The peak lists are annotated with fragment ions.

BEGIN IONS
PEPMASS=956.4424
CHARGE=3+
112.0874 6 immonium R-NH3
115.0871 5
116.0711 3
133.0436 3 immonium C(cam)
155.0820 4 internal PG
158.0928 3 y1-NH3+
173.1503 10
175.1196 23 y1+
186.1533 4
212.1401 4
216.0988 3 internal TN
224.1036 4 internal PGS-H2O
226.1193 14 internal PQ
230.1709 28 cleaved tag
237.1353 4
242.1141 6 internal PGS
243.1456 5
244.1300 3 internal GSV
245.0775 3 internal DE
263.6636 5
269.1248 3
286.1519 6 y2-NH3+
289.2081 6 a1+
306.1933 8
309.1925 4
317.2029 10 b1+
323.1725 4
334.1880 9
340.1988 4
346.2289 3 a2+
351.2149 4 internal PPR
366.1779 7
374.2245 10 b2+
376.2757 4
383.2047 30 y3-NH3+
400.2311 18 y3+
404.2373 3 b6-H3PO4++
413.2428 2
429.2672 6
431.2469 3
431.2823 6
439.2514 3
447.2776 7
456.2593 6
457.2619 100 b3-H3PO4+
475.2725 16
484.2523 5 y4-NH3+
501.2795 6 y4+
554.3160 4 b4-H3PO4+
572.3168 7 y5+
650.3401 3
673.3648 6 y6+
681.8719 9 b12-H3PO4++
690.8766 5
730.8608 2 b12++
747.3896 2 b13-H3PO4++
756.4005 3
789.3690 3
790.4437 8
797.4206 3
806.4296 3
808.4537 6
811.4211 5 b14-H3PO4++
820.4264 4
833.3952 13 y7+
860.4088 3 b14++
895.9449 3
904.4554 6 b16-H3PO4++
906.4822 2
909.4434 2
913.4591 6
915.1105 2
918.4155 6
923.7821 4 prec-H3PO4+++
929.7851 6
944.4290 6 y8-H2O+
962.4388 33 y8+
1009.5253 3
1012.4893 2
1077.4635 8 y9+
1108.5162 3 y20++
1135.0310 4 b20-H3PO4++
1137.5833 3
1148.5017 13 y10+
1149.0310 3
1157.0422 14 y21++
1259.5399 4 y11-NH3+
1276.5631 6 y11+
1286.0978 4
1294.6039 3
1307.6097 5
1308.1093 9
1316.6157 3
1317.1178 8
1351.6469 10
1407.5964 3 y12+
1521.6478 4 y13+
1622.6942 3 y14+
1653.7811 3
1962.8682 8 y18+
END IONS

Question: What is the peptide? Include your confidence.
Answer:
- (tmt)-SGT(ph)PPRPGSVTNMQADEC(cam)TATPQR	0.90
- (tmt)-SGTPPRPGS(ph)VTNMQADEC(cam)TATPQR	0.10
Positional isomers that this scan does not fully resolve.